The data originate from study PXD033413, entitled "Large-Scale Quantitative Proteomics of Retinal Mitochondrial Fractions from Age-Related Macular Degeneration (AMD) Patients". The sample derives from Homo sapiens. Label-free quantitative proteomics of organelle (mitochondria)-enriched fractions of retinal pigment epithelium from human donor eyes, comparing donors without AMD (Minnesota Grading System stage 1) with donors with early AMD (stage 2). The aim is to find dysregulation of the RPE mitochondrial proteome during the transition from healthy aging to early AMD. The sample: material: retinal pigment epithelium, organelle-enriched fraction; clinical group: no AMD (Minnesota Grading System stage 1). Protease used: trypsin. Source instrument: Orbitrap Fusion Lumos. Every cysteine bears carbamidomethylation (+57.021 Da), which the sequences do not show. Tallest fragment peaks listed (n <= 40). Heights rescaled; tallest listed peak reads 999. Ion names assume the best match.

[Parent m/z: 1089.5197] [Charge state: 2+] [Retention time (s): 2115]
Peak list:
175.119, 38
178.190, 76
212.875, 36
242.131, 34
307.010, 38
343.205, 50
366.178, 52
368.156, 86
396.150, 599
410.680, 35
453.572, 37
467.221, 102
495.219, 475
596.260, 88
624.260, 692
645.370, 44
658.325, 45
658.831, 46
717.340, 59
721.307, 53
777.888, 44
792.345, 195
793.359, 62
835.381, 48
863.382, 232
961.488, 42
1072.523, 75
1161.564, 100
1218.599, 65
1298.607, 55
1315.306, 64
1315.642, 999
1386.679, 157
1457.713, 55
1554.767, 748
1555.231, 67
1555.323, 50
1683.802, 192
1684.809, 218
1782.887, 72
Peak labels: 175.119 -> y1; 343.205 -> y3; 366.178 -> int EHV; 368.156 -> a3; 396.150 -> b3; 467.221 -> a4; 495.219 -> b4; 596.260 -> a5; 624.260 -> b5; 658.325 -> y16^2+; 658.831 -> y16^2+ isotope; 721.307 -> b6; 777.888 -> y19^2+; 792.345 -> b7; 863.382 -> b8; 1161.564 -> y14; 1218.599 -> y15; 1298.607 -> y16-17; 1315.642 -> y16; 1386.679 -> y17; 1457.713 -> y18; 1554.767 -> y19; 1683.802 -> y20; 1684.809 -> y20 isotope; 1782.887 -> y21
Possible identities:
1. [Acetyl]-SEHVEPAAPGPGPNGGGGGPAPAR | 90%
Elemental formula: C92H140N30O32; Mass error: -0.1 ppm; Source protein: Membralin (TMEM259, Q4ZIN3); Protein positions: 2-25; Organism: Homo sapiens; Neutral mass: 2177.025 Da